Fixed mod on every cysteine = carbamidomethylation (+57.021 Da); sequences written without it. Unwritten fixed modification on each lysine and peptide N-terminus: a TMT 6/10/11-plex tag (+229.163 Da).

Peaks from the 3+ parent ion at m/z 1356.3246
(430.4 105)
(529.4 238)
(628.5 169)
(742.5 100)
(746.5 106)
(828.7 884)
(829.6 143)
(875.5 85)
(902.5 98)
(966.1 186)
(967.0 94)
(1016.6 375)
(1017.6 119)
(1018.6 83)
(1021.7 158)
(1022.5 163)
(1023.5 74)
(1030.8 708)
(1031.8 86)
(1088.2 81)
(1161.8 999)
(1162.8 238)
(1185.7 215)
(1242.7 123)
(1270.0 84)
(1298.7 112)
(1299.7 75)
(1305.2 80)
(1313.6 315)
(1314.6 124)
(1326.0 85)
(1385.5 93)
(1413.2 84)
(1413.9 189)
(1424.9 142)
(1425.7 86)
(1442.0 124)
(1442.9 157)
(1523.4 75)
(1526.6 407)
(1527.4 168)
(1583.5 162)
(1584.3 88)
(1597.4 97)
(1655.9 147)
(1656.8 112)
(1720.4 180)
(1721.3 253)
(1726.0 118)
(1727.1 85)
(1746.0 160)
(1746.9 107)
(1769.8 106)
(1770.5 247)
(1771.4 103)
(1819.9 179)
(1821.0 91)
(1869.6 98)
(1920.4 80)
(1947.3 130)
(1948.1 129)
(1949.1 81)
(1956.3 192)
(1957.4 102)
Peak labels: 746.5 [y6] | 875.5 [y7 +E] | 1022.5 [y8 +F] | 1185.7 [y9 +Y] | 1298.7 [y10 +L] | 1655.9 [y11 +K] | 828.7 [y11^2] | 966.1 [y13^2 +CD] | 1030.8 [y14^2 +E] | 1088.2 [y15^2 +D] | 1161.8 [y16^2 +F] | 1270.0 [y18^2 +TD] | 1313.6 [y19^2 +S] | 1413.2 [y21^2 +TV] | 1526.6 [y23^2 +PE] | 1583.5 [y24^2 +N] | 1720.4 [y26^2 +NC] | 1769.8 [y27^2 +V] | 430.4 [b2 +TV] | 529.4 [b3 +V] | 628.5 [b4 +V] | 742.5 [b5 +N] | 902.5 [b6 +C] | 1016.6 [b7 +N] | 1242.7 [b9 +PE] | 1442.9 [b11 +TV] | 1746.0 [b14 +STD] | 1385.5 [b20^2] | 1442.0 [b21^2 +L] | 1523.4 [b22^2 +Y] | 1726.0 [b25^2 +FEE] | 1947.3 [b29^2] | 1424.9 [b11-H2O] | 1017.6 [b7+i] | 1023.5 [y8+i] | 1299.7 [y10+i] | 1425.7 [b11-H2O+i] | 1656.8 [y11+i] | 1746.9 [b14+i]
Ranked matches:
* TVVVNCNPETVSTDFDECDKLYFEELSLER 99%
Elemental formula: C171[13C]8H278N40[15N]2O61S2
Calculated monoisotopic mass: 4065.9593 Da
Intensity explained: 70%
Bond coverage: 21 of 29
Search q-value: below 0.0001
Organism: Rattus norvegicus
Neutral mass: 4065.952 Da

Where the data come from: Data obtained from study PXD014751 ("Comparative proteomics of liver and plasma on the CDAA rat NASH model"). Biological source: Rattus norvegicus. The sample: strain: Han Wistar (RjHan:WI); time: 12 weeks on diet; diet: CDAA and CSAA animals mixed in one TMT plex. The sample was digested using trypsin. The fragmentation method was CID, and the measurements were made on Orbitrap Fusion Lumos. Fragments were measured at unit resolution, so match them within 0.5 m/z.